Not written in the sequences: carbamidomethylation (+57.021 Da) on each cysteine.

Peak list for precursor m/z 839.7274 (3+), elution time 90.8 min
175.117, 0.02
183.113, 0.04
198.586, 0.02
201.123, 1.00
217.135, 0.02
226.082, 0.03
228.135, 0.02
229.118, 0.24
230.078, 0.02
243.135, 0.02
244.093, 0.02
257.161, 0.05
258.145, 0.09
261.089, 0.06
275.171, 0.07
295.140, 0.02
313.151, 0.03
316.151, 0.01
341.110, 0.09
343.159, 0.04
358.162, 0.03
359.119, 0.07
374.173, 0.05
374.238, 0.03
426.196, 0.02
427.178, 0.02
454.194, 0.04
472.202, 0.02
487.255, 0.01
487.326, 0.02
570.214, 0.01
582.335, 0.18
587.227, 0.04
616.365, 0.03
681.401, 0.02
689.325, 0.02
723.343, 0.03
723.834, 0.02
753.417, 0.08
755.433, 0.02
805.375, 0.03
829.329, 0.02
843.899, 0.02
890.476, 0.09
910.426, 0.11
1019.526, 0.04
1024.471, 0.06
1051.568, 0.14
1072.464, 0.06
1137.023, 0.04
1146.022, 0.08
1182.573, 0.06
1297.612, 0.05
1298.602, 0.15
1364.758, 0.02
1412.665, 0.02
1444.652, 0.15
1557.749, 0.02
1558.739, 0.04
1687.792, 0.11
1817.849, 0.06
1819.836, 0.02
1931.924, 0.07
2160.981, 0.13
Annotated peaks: y2 = 275.171; y3 = 374.238; y4 = 487.326; y5 = 616.365; y6 = 753.417; y7 = 890.476; y8 = 1019.526; y9 = 1182.573; y10 = 1297.612; y12 = 1557.749; y13(2+) = 843.899; y14 = 1817.849; b2 = 229.118; b3 = 358.162; b4 = 472.202; b5 = 587.227; b17(2+) = 1072.464; y2-H2O = 257.161; y2-NH3 = 258.145; b4-H2O = 454.194; a2 = 201.123; internal EN-H2O = 226.082; internal VQ = 228.135; internal ND = 230.078; internal IE = 243.135; internal EN = 244.093; internal ME = 261.089; internal END-H2O = 341.110; internal NDL = 343.159; internal END = 359.119; internal LME = 374.173; internal LMEL = 487.255
Proposed sequence: DIENDLMELFDYEHHELVQK, almost certain, 99%
Theoretical neutral mass: 2516.1530 Da
Precursor mass error: +2.9 ppm
Bonds covered: 16 of 19
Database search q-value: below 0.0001
Protein: RNA helicase (SMACR_04342, A0A8S9A3V3)
Location: 350-369
Residues whose order the peaks leave open: D1-I2, L9-F10, Q19-K20

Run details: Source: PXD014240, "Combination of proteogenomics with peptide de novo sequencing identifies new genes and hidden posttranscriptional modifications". The sample comes from Sordaria macrospora. Sample conditions: strain: R19027 (wild type); genotype: wild type; genome: PRJNA391581; material: mycelium; time: 7 days; medium: BMM liquid medium; method: trypsin digestion, pH 8. Digestion of the proteins employed trypsin.